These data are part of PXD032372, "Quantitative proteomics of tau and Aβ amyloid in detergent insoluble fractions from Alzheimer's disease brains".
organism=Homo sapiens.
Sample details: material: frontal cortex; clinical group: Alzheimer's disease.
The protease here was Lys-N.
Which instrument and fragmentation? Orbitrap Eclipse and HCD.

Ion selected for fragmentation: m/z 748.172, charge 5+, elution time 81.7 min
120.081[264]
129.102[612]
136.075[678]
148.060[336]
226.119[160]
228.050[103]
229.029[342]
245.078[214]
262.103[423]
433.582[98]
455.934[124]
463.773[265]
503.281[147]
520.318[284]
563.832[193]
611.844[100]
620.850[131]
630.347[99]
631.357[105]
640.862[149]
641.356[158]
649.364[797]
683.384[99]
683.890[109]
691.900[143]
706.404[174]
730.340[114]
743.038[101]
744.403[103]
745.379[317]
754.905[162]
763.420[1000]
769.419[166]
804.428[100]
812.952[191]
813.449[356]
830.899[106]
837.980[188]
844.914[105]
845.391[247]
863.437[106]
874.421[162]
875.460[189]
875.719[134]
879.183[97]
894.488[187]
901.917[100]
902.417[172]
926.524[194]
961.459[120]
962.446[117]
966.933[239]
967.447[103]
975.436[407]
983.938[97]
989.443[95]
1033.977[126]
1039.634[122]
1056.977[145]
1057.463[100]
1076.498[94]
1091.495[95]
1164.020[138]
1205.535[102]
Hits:
#1 KQRITADLLSNGIDVYPQKEFDEDSEDRLVNE | 99%
Mods: none
Calculated monoisotopic mass: 3735.8228 Da
Matched intensity: 62%
Backbone bonds with an ion: 18 of 31
Organism: Homo sapiens
Precursor neutral mass: 3735.824 Da
Ions assigned:
148.060 y1
262.103 y2
630.347 y5
745.379 y6
874.421 y7
961.459 y8
1076.498 y9
1205.535 y10
975.436 y16^2+
1056.977 y17^2+
1164.020 y19^2+
813.449 b7
926.524 b8
463.773 b8^2+
1039.634 b9
520.318 b9^2+
563.832 b10^2+
620.850 b11^2+
649.364 b12^2+
763.420 b14^2+
812.952 b15^2+
894.488 b16^2+
245.078 y2-17
966.933 y16-17^2+
120.081 b2-18^2+
611.844 b11-18^2+
640.862 b12-17^2+
754.905 b14-17^2+
804.428 b15-17^2+
226.119 internal-PQ
136.075 immonium Y